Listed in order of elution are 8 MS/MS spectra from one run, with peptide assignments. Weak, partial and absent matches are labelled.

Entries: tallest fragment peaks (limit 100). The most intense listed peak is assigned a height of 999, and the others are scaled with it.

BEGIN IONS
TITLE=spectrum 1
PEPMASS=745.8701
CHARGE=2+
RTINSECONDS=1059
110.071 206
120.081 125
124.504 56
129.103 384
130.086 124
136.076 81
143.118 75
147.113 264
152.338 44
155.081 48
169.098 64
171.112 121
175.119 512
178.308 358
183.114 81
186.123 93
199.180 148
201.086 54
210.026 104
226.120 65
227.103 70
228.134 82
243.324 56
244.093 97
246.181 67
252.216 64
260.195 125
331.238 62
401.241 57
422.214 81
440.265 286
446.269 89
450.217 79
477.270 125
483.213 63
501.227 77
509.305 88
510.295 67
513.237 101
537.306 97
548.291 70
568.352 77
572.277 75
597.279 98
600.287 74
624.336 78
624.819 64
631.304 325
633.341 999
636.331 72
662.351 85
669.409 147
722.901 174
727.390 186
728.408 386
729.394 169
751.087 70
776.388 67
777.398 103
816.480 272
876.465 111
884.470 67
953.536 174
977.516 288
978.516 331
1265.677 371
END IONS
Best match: not identified

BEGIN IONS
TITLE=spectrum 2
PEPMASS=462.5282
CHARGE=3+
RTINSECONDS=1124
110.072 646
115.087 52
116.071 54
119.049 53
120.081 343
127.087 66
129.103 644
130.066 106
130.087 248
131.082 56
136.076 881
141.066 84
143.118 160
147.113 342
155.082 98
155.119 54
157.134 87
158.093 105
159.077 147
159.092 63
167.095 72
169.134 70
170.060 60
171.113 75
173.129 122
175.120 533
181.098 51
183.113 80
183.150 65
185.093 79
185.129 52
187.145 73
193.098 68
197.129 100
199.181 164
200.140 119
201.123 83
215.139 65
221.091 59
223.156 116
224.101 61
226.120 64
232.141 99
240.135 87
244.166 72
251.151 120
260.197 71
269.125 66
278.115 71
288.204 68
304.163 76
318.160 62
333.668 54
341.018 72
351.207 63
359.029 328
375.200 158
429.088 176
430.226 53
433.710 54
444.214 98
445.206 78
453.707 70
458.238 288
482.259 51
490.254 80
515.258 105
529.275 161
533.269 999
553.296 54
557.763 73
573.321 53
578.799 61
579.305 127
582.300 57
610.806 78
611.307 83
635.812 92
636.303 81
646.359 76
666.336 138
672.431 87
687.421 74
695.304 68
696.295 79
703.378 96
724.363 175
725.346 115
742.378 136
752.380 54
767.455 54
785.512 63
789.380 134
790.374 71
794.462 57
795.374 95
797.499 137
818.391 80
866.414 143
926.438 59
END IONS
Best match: unknown

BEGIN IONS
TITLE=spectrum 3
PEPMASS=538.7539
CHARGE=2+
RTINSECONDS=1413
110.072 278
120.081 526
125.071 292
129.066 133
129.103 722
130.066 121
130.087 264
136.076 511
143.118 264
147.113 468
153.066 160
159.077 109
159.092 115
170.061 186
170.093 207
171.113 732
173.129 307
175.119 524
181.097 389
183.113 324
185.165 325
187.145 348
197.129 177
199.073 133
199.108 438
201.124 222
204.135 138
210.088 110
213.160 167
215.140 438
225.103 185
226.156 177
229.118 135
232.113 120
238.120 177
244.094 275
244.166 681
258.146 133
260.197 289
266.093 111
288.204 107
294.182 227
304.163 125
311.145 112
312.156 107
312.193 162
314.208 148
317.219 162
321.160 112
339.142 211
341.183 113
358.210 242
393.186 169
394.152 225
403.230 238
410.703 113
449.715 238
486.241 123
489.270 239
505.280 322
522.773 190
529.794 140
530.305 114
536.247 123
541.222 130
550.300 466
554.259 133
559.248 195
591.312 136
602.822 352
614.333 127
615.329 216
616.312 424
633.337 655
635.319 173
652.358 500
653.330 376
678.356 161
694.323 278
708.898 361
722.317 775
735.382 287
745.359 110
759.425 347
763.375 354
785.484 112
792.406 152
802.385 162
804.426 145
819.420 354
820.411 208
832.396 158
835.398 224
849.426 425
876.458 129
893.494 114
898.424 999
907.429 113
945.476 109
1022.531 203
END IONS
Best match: unknown

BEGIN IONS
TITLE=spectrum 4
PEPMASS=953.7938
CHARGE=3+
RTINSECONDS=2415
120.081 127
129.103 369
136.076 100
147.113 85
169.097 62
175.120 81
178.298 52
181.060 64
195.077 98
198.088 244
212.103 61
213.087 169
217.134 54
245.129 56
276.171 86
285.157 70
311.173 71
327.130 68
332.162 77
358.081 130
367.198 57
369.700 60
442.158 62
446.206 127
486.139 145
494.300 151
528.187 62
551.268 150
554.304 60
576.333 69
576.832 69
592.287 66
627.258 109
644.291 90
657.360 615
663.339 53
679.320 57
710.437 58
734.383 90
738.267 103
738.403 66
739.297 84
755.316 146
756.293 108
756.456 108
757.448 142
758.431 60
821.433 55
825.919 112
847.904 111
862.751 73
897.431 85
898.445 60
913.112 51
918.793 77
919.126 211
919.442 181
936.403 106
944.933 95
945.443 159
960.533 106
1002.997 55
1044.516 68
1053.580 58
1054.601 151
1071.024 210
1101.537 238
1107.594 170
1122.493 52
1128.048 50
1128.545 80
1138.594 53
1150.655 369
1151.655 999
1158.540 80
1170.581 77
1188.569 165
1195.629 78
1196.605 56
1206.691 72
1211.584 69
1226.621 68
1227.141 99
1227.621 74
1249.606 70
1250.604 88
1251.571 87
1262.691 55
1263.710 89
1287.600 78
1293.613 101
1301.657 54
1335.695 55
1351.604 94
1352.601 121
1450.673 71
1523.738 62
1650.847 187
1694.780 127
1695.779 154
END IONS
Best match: no reliable match

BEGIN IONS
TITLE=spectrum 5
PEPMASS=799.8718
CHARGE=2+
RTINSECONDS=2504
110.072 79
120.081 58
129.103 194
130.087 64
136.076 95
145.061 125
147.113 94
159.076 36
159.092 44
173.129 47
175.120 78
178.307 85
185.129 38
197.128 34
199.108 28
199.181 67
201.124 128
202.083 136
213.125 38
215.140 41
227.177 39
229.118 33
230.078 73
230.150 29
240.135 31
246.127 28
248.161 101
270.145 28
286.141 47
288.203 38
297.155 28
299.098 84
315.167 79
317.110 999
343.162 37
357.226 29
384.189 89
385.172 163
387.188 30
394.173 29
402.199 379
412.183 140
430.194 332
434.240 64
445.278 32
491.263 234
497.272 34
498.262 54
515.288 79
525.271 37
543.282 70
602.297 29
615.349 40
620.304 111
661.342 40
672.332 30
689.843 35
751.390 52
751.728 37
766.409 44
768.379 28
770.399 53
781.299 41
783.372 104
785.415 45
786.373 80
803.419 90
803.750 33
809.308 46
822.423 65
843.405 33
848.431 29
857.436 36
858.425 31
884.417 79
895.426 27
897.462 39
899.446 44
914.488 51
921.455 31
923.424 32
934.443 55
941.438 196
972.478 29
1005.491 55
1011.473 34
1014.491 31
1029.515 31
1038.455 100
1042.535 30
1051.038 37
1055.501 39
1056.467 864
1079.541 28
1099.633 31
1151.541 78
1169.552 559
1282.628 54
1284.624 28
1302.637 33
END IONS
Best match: no peptide assigned

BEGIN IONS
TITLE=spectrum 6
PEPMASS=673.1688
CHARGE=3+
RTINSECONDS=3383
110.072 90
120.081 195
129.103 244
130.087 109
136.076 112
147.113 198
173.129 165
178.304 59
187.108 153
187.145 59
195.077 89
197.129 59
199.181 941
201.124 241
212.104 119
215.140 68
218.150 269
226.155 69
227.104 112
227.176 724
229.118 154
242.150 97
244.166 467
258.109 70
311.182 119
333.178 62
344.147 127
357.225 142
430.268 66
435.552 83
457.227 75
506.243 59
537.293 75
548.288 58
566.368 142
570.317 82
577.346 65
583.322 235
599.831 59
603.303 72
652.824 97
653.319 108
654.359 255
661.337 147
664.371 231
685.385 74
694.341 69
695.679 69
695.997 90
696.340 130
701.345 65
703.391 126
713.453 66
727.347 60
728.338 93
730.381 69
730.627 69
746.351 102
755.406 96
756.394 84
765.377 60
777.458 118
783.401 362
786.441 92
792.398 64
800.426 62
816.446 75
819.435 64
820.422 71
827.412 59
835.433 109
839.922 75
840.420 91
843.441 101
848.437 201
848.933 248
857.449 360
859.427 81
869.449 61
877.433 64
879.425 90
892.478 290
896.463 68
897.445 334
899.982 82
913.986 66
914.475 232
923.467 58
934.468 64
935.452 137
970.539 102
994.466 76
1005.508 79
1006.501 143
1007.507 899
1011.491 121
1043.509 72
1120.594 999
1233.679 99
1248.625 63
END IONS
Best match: unidentified

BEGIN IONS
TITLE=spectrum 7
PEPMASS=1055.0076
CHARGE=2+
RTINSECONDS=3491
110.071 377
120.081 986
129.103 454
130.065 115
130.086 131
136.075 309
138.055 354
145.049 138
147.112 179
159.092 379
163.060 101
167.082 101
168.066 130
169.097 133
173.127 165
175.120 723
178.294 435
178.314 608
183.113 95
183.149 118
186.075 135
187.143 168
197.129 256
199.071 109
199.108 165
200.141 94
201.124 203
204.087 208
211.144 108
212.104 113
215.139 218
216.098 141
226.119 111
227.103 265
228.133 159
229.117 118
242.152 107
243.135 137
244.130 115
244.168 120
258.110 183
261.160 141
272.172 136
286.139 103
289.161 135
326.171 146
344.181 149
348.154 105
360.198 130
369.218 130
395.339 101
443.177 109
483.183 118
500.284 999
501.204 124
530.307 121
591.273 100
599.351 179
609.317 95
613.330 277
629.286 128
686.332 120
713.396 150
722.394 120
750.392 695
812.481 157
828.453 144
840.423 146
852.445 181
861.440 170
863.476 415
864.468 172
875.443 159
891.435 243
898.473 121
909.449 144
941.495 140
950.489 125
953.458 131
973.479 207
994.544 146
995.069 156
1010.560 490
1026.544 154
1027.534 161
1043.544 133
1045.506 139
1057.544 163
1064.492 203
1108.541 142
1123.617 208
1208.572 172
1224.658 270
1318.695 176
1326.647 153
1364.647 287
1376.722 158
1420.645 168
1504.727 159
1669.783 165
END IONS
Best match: no reliable match

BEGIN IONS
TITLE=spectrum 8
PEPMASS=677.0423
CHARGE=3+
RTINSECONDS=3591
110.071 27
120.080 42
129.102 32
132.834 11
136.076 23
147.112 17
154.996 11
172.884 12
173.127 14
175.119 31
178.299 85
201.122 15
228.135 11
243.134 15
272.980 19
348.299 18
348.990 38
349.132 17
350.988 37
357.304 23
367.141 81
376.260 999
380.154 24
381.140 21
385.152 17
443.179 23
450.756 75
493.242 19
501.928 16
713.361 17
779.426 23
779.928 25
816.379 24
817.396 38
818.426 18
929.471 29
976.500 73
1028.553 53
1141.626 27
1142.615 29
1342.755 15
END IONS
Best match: unidentified

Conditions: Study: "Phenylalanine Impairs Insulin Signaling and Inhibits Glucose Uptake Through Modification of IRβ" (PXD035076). Sample from Homo sapiens. The study asks whether phenylalanine impairs insulin signalling by modifying the insulin receptor. FLAG-tagged insulin receptor was expressed in HepG2 cells grown without or with methyl-phenylalanine, immunoprecipitated and analysed by LC-MS/MS to detect phenylalanylation of lysine 1057/1079 of the receptor beta chain. FLAG-tagged insulin receptor expressed in HepG2 cells, anti-FLAG magnetic bead pulldown, on-bead trypsin digestion; data-dependent LC-MS/MS on Orbitrap Fusion Lumos with HCD, compared against synthetic standard peptides. Recorded for this sample: strain: HepG2; material: cells; genotype: ectopic expression of FLAG-tagged insulin receptor; extract: anti-FLAG immunoprecipitation of insulin receptor, on-bead trypsin digest. Digested with trypsin. Setup: Orbitrap Fusion Lumos, HCD.